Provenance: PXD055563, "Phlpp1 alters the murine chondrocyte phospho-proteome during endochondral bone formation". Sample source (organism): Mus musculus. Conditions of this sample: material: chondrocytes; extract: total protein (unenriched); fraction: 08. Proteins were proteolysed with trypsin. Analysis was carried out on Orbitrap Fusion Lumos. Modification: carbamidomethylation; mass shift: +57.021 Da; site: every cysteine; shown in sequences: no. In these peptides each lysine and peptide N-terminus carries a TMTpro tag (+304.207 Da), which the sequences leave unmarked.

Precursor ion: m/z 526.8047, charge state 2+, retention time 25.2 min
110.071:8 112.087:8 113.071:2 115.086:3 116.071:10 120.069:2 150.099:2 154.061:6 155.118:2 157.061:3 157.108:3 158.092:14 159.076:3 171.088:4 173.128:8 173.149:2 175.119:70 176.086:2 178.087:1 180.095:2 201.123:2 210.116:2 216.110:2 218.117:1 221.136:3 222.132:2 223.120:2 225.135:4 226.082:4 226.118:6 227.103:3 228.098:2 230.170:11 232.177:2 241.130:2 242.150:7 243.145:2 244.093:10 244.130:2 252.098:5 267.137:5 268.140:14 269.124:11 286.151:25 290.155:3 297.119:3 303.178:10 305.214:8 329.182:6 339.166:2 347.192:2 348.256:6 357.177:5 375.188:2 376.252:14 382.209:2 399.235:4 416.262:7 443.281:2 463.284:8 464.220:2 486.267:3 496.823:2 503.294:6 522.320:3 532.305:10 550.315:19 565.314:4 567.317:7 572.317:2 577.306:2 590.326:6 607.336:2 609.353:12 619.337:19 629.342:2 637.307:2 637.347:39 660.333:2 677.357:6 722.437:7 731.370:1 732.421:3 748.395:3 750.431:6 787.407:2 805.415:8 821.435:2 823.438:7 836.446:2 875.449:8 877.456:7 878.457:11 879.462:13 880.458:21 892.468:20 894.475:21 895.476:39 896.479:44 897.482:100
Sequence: ASSSIQR
Match confidence: probable
Alternative assignments: ASSSLQR - outside chance
Share of listed intensity explained: 39%; Cleavages seen: 6 of 6; Measured neutral mass: 1051.595 Da; Residues whose order the peaks leave open: none
Matched peaks under the best match: y1 = 175.119, y2 = 303.178, y3 = 416.262, y4 = 503.294, y5 = 590.326, y6 = 677.357, b1 = 376.252, b2 = 463.284, b3 = 550.315, b4 = 637.347, b5 = 750.431, y1-H2O = 157.108, y1-NH3 = 158.092, y2-NH3 = 286.151, y3-NH3 = 399.235, y4-NH3 = 486.267, y4-H2O(2+) = 243.145, y5-H2O = 572.317, y6-NH3 = 660.333, b3-H2O = 532.305, b4-H2O = 619.337, b5-H2O = 732.421, a1 = 348.256, a3 = 522.320, a4 = 609.353, a5 = 722.437, internal SIQ = 329.182, internal SSSI = 375.188, R-NH3 immonium = 112.087, cleaved tag = 305.214